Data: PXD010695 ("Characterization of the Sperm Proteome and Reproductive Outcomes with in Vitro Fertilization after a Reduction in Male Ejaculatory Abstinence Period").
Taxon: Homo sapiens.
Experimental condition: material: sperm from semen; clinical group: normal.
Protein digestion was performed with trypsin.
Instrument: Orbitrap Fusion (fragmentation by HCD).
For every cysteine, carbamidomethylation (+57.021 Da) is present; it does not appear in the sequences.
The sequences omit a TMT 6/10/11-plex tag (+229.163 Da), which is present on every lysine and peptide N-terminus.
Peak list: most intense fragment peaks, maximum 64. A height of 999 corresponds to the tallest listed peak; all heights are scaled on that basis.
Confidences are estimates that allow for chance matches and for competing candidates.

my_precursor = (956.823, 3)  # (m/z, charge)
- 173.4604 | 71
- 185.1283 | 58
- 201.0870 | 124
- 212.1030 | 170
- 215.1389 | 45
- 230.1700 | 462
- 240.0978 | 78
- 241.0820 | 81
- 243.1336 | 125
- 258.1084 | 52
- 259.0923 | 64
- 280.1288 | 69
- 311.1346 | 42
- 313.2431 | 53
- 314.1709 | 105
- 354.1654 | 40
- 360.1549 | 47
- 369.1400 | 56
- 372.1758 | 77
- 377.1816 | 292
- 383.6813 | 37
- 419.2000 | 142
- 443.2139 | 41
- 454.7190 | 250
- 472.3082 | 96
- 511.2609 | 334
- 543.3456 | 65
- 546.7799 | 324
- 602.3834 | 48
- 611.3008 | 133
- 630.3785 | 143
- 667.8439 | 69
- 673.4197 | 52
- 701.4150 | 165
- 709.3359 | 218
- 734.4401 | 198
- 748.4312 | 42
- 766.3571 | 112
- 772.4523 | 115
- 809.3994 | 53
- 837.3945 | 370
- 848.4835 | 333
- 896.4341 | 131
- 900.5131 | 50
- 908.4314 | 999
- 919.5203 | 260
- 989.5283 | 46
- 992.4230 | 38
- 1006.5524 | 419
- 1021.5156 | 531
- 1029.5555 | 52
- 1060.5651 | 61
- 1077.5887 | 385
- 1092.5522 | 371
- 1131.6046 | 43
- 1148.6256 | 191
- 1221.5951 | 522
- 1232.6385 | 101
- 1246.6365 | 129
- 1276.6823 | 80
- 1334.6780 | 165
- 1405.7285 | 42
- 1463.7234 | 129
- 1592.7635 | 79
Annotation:
280.1288 y2 +NF
377.1816 y3 +P
734.4401 y4 +K
848.4835 y5 +N
919.5203 y6 +A
1006.5524 y7 +S
1077.5887 y8 +A
1148.6256 y9 +A
1276.6823 y10 +Q
1405.7285 y11 +E
709.3359 b4
766.3571 b5 +G
837.3945 b6 +A
908.4314 b7 +A
1021.5156 b8 +L
1092.5522 b9 +A
1221.5951 b10 +E
1334.6780 b11 +L
1463.7234 b12 +E
1592.7635 b13 +E
1246.6365 b20(2+)
360.1549 y3-NH3
989.5283 y7-NH3
1060.5651 y8-NH3
1131.6046 y9-NH3
809.3994 a6
185.1283 internal-AL
201.0870 internal-AE
212.1030 internal-PN
215.1389 internal-EL-CO
240.0978 internal-EQ-H2O
241.0820 internal-EE-H2O
243.1336 internal-EL
258.1084 internal-EQ
259.0923 internal-EE
314.1709 internal-LAE
354.1654 internal-ELE-H2O
372.1758 internal-ELE
443.2139 internal-AELE
472.3082 internal-NK
543.3456 internal-ANK
630.3785 internal-SANK
230.1700 tag ion
Sequences that fit:
- YSNDGAALAELEEQAASANKPNF: high, 99%
Modified residues: only the fixed ones
Monoisotopic mass: 2867.4343 Da
Explained intensity: 78%
Bond coverage: 18 of 22
Protein match: A-kinase anchor protein 4 (AKAP4, Q5JQC9)
Termini: one end was not made by the enzyme
Residues whose order the peaks leave open: Y1-D4, N22-F23